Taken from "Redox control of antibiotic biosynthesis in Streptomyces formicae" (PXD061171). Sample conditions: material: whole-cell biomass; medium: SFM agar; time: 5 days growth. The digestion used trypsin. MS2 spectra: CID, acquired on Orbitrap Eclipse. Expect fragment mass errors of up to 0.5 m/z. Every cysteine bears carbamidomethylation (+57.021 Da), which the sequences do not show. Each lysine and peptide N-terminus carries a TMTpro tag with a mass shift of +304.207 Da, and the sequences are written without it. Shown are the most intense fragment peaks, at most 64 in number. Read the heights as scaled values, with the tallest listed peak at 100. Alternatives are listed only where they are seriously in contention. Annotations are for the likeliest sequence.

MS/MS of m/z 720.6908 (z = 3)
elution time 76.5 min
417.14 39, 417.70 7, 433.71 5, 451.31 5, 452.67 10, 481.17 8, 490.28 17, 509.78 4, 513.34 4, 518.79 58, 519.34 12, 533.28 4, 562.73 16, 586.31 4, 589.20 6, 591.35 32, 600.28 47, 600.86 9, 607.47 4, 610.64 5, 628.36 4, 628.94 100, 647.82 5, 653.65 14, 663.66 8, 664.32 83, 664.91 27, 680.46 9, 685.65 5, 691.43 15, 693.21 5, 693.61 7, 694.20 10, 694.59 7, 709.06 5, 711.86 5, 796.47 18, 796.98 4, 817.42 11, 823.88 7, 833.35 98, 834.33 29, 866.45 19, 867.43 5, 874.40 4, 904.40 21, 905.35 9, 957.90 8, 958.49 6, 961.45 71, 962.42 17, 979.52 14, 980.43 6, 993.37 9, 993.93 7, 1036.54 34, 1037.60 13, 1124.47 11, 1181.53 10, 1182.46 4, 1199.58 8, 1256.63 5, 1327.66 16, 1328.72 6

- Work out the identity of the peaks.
  589.20 y5 | 833.35 y7 +PM(+15.99) | 417.14 y7(2+) | 904.40 y8 +A | 452.67 y8(2+) | 961.45 y9 +G | 481.17 y9(2+) | 1124.47 y10 +Y | 562.73 y10(2+) | 1181.53 y11 +G | 591.35 y11(2+) | 647.82 y12(2+) +L | 533.28 b2 +EV | 680.46 b3 +F | 866.45 b5 +GE | 979.52 b6 +L | 490.28 b6(2+) | 1036.54 b7 +G | 518.79 b7(2+) | 1199.58 b8 +Y | 600.28 b8(2+) | 1256.63 b9 +G | 628.94 b9(2+) | 1327.66 b10 +A | 664.32 b10(2+) | 957.90 b15(2+) | 993.37 b16(2+) +A | 834.33 y7 13C | 867.43 b5 13C | 905.35 y8 13C | 962.42 y9 13C | 980.43 b6 13C | 1037.60 b7 13C | 1182.46 y11 13C | 1328.72 b10 13C

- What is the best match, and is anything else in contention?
  EVFGELGYGAPM(+15.99)EDVAR (confident)

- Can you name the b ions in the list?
  b2, b3, b5, b6, b7, b8, b9, b10, b15 and b16.

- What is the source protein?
  Helix-turn-helix transcriptional regulator (J4032_35100, A0ABY3WWJ0), residues 71 to 87; it is shared, with other genes numbering 1.